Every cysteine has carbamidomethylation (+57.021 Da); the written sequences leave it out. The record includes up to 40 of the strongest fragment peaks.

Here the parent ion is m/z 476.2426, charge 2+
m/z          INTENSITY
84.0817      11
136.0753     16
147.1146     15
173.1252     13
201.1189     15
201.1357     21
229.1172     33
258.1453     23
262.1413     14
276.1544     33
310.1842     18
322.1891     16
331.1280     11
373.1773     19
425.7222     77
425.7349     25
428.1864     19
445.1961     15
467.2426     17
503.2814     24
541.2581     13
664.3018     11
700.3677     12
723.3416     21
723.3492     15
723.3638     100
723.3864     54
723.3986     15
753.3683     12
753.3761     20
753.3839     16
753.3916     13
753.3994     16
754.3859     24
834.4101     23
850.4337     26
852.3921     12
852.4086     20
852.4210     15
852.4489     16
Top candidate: VEGYIQDK - near certain
Modified residues: none; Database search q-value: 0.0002; Source protein: Oxysterol-binding protein-related protein 1 (OSBPL1A, Q9BXW6); Position in protein: 756-763; Species: Homo sapiens; Precursor neutral mass: 950.471 Da; Stretches of unproven order: G3-Y4, I5-Q6
Fragment assignments: 723.3638 -> y6; 229.1172 -> b2; 503.2814 -> y4; 258.1453 -> a3; 834.4101 -> y7-18; 852.4086 -> y7; 373.1773 -> y3-17; 467.2426 -> prec-18^2+; 136.0753 -> imm(Y); 147.1146 -> y1; 262.1413 -> y2; 84.0817 -> imm(K-17)

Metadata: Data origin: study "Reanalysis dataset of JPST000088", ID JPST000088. The biological source of the sample is Homo sapiens. Protease used: trypsin. The data come from TripleTOF 5600.